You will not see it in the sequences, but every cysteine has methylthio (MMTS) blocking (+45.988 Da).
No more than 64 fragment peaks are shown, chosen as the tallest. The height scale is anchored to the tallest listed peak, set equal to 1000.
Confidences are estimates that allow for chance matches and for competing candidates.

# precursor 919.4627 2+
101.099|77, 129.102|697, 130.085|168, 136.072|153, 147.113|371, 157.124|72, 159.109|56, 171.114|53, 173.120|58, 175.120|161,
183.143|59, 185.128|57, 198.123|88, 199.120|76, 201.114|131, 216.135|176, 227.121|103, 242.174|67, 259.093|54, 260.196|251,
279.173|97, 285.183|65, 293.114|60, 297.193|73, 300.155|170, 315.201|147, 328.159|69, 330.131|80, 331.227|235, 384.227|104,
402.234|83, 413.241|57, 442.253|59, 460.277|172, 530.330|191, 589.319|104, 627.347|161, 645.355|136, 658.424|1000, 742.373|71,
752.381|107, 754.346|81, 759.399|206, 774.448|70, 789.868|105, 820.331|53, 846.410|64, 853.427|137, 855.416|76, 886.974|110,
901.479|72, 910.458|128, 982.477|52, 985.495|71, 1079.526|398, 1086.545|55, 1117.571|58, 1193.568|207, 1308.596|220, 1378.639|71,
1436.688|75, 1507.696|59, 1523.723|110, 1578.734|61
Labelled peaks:
- y1-H2O, 129.102
- y1-NH3, 130.085
- y1, 147.113
- internal AL, 185.128
- b2-H2O, 198.123
- b2, 216.135
- internal EE, 259.093
- y2, 260.196
- internal YE, 293.114
- b3-H2O, 297.193
- b3, 315.201
- internal EEA, 330.131
- b4-H2O, 384.227
- b4, 402.234
- y4, 460.277
- b5, 530.330
- y5, 589.319
- b6-H2O, 627.347
- b6, 645.355
- b7-NH3, 742.373
- y6, 752.381
- b13^2, 754.346
- b7, 759.399
- b14^2, 789.868
- b15^2, 846.410
- y7, 853.427
- y15^2, 855.416
- precursor-H2O^2, 910.458
- y8, 982.477
- b9, 985.495
- y9, 1079.526
- b10, 1086.545
- y10, 1193.568
- y11, 1308.596
- b12, 1378.639
- y12, 1436.688
- b13, 1507.696
- y13, 1523.723
- b14, 1578.734
Proposed peptide: KSVSKDNPETYEEALK
Est. probability: 99%
Other contenders: nothing close
PTMs: none
Molecular formula: C79H128N20O30
Calculated mass: 1836.9105 Da
Mass error: +0.2 ppm
Share of listed intensity explained: 63%
Neutral mass: 1836.911 Da

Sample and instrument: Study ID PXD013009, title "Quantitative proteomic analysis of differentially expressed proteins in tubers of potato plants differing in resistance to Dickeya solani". Derived from Solanum tuberosum. Sample details: material: tuber tissue. Peptides were produced with trypsin as the protease. Instrument | Q Exactive.